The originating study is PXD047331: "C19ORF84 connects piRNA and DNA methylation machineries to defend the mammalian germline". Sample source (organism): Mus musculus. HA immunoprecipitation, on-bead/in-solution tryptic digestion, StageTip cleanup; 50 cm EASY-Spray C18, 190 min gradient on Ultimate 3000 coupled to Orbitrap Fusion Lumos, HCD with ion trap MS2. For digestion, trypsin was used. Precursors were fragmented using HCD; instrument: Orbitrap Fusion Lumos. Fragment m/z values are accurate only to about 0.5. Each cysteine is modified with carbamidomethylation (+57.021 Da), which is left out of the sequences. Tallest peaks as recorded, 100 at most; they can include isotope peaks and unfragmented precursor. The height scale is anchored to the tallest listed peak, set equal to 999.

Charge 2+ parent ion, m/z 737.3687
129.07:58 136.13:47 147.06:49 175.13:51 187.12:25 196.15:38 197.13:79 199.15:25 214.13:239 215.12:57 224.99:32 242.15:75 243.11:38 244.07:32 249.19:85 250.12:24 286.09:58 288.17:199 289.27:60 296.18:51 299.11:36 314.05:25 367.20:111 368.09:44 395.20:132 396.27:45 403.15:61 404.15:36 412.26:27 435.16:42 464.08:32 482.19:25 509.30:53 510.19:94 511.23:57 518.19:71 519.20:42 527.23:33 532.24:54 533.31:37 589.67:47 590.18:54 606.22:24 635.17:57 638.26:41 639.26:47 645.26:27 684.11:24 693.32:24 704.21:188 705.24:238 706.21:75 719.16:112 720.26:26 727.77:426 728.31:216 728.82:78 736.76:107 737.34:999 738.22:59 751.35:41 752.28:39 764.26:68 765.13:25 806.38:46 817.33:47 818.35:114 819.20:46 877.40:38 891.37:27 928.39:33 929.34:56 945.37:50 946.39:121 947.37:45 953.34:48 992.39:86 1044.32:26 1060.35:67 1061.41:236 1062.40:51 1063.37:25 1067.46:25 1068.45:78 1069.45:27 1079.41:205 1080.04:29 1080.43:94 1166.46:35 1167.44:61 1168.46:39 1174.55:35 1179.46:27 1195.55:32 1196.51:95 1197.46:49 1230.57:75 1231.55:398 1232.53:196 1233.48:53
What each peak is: 136.13 is imm Y | 175.13 is y1 | 214.13 is y2-18 | 224.99 is b2-18 | 395.20 is y3 | 396.27 is y3 13C | 464.08 is y4-18 | 482.19 is y4 | 509.30 is b4-18 | 527.23 is b4 | 728.31 is precursor-18^2 | 891.37 is b8 | 992.39 is b9 | 1061.41 is b10-18 | 1062.40 is b10-18 13C | 1067.46 is y10-17 | 1079.41 is b10 | 1231.55 is y11 | 1232.53 is y11 13C
Shortlist:
1. LEFHLHGGTSYGR, probability 40%
2. QLERENAELESR, probability 20%
Measured neutral mass: 1472.723 Da